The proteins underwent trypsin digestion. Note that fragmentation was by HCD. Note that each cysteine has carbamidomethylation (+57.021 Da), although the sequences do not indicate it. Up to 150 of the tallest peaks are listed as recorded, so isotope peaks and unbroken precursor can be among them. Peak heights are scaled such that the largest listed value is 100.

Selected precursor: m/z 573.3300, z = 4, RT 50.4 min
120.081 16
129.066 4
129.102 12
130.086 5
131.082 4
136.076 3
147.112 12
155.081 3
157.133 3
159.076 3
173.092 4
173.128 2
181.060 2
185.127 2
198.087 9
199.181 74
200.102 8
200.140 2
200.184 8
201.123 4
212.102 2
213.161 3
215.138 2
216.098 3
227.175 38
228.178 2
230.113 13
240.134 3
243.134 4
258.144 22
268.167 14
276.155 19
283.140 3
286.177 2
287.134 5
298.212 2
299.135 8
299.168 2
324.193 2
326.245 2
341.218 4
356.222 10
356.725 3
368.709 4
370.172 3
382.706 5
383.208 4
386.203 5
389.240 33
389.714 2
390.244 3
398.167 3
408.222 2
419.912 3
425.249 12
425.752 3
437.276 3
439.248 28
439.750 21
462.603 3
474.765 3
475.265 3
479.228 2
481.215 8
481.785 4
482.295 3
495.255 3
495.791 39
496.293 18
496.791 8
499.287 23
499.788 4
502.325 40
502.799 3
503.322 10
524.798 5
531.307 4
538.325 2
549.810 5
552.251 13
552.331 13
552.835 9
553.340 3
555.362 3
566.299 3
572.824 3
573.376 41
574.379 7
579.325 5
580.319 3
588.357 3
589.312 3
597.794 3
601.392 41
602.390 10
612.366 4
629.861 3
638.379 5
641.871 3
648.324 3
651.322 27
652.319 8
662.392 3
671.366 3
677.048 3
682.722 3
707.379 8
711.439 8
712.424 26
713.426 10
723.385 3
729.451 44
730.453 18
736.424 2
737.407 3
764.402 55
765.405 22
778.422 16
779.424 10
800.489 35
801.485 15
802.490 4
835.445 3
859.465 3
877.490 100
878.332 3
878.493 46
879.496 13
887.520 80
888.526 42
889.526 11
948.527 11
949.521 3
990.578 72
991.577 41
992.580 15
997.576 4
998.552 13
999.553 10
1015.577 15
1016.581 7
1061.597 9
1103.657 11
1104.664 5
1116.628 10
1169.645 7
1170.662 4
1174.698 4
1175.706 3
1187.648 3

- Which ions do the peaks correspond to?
  * 147.112 = y1 +K
* 276.155 = y2 +E
* 389.240 = y3 +L
* 502.325 = y4 +L
* 601.392 = y5 +V
* 729.451 = y6 +Q
* 800.489 = y7 +A
* 887.520 = y8 +S
* 1015.577 = y9 +Q
* 1116.628 = y10 +T
* 227.175 = b2 +II
* 579.325 = b5 +SQH
* 707.379 = b6 +Q
* 778.422 = b7 +A
* 389.714 = b7^2+
* 877.490 = b8 +V
* 439.248 = b8^2+
* 990.578 = b9 +I
* 495.791 = b9^2+
* 1103.657 = b10 +I
* 552.331 = b10^2+
* 1174.698 = b11 +A
* 638.379 = b12^2+ +T
* 129.102 = y1-H2O
* 130.086 = y1-NH3
* 258.144 = y2-H2O
* 711.439 = y6-H2O
* 712.424 = y6-NH3
* 356.222 = y6-H2O^2+
* 997.576 = y9-H2O
* 998.552 = y9-NH3
* 499.287 = y9-H2O^2+
* 549.810 = y10-H2O^2+
* 1169.645 = y11-H2O
* 641.871 = y12-H2O^2+
* 629.861 = b12-NH3^2+
* 737.407 = b14-NH3^2+
* 199.181 = a2
* 131.082 = internal-SA-CO
* 155.081 = internal-AT-H2O
* 157.133 = internal-IA-CO
* 159.076 = internal-SA
* 173.092 = internal-AT
* 173.128 = internal-IS-CO
* 185.127 = internal-IA
* 198.087 = internal-SQ-H2O
* 200.102 = internal-QA
* 201.123 = internal-IS
* 212.102 = internal-TQ-H2O
* 213.161 = internal-VI
* 215.138 = internal-LE-CO
* 216.098 = internal-SQ
* 230.113 = internal-TQ
* 243.134 = internal-LE
* 268.167 = internal-IAT-H2O
* 286.177 = internal-IAT
* 287.134 = internal-QSA
* 298.212 = internal-IIA
* 326.245 = internal-VII
* 341.218 = internal-QVL
* 386.203 = internal-SAQV
* 481.215 = internal-SQHQ
* 200.184 = a2 iso1
* 228.178 = b2 iso1
* 356.725 = y6-H2O^2+ iso1
* 390.244 = y3 iso1
* 439.750 = b8^2+ iso1
* 496.293 = b9^2+ iso1
* 496.791 = b9^2+ iso2
* 499.788 = y9-H2O^2+ iso1
* 552.835 = b10^2+ iso1
* 553.340 = b10^2+ iso2
* 713.426 = y6-NH3 iso1
* 730.453 = y6 iso1
* 779.424 = b7 iso1
* 801.485 = y7 iso1
* 802.490 = y7 iso2
* 878.493 = b8 iso1
* 879.496 = b8 iso2
* 888.526 = y8 iso1
* 889.526 = y8 iso2
* 991.577 = b9 iso1
* 992.580 = b9 iso2
* 999.553 = y9-NH3 iso1
* 1016.581 = y9 iso1
* 1104.664 = b10 iso1
* 1175.706 = b11 iso1

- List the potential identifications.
  1. IISQHQAVIIATQSAQVLLEK: 90%

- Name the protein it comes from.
  Dystonin (DST, Q03001), residues 3860 to 3880.

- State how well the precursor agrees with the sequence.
  From the calculated m/z, 573.3337, an error of -6.4 ppm follows.